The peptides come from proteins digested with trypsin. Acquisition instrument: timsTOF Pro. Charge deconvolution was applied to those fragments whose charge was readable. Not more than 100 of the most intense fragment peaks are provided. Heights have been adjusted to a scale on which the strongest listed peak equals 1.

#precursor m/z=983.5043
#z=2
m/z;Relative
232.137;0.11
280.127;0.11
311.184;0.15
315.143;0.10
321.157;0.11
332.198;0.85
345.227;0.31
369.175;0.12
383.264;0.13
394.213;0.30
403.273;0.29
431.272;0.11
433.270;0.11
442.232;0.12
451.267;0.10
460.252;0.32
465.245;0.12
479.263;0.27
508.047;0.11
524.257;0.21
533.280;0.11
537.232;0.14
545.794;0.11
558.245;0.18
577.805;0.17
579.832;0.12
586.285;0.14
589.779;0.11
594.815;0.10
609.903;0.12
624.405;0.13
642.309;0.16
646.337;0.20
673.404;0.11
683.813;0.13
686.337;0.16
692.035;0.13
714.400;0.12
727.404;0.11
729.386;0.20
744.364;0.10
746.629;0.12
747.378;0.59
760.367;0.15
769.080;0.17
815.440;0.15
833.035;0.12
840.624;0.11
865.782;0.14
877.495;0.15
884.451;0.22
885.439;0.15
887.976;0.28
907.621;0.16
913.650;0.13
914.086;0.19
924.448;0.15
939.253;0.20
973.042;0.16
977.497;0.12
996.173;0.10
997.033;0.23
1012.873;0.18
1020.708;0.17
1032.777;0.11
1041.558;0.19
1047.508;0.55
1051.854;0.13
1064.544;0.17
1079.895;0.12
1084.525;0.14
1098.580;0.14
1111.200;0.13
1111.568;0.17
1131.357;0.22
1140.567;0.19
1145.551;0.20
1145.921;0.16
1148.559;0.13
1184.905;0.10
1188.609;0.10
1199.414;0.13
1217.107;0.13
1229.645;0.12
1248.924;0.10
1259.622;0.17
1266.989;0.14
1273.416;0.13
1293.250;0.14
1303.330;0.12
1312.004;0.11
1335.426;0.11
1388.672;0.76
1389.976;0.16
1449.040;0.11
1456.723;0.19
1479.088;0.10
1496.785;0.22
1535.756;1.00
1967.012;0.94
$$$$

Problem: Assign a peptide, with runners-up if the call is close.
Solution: FALVFPLMYHTWN(+0.98)GIR (very high)

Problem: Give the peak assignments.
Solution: 332.198: b3+, 345.227: y3+, 403.273: a4+, 431.272: b4+, 460.252: y4+, 524.257: y8++, 589.779: y9++, 642.309: int(PLMYH), 646.337: y5+, 686.337: y11-NH3++, 729.386: y6-H2O+, 747.378: y6+, 884.451: y7+, 1047.508: y8+, 1388.672: y11+, 1535.756: y12+

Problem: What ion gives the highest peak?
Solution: The peak at m/z 1535.756 comes from y12+, that is, the last 12 residues (FPLMYHTWNGIR), charge 1+.